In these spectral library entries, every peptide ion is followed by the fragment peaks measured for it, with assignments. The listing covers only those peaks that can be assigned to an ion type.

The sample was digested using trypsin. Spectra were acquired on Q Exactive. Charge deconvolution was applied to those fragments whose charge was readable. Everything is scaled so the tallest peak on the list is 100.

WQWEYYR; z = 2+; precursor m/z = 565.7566
136.075	14	imm Y
158.092	5	y1-NH3
159.091	100	imm W
175.118	19	y1
298.117	18	b2-NH3
315.143	7	b2
316.128	4	int(WE)
321.153	5	y2-NH3
338.179	5	y2
501.242	14	y3
630.285	16	y4
816.364	47	y5
927.395	15	y6-NH3
Reliability: 99%

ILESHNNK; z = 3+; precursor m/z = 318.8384
102.055	33	imm E
110.071	100	imm H
129.102	87	y1-H2O
130.086	39	y1-NH3
147.112	24	y1
199.180	44	a2
244.131	9	y2-NH3
261.155	17	y2
300.147	31	y5(2+)
336.129	30	int(ESH-H2O)
339.141	17	int(SHN)
354.141	14	int(ESH)
358.171	21	y3-NH3
375.198	71	y3
421.210	16	y7(2+)
495.233	11	y4-NH3
512.256	65	y4
581.276	7	y5-H2O
599.288	86	y5
710.319	60	y6-H2O
728.325	31	y6
Reliability: 99%

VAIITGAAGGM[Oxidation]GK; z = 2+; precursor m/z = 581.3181
129.102	28	y1-H2O
130.086	7	y1-NH3
143.117	32	a2
147.112	15	y1
159.076	8	int(TG)
171.112	99	b2
199.180	34	int(II-CO)
204.134	18	y2
215.138	15	int(IT)
227.174	12	int(II)
284.196	100	b3
344.193	9	y4-CH4SO
351.168	15	y3
401.211	22	y5-CH4SO
408.189	10	y4
465.210	24	y5
472.250	21	y6-CH4SO
536.244	20	y6
600.306	46	y8-CH4SO
607.281	14	y7
664.305	58	y8
701.352	80	y9-CH4SO
765.352	97	y9
814.437	35	y10-CH4SO
878.432	41	y10
Reliability: 99%

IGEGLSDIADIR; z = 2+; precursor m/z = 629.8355
102.055	28	imm E
143.117	13	a2
171.112	33	b2
175.119	29	y1
244.093	22	int(GEG)
288.202	100	y2
329.181	18	a4
357.178	10	b4
474.268	13	y4
587.350	23	y5
702.379	13	y6
789.404	57	y7
959.512	24	y9
1145.567	17	y11
Reliability: 99%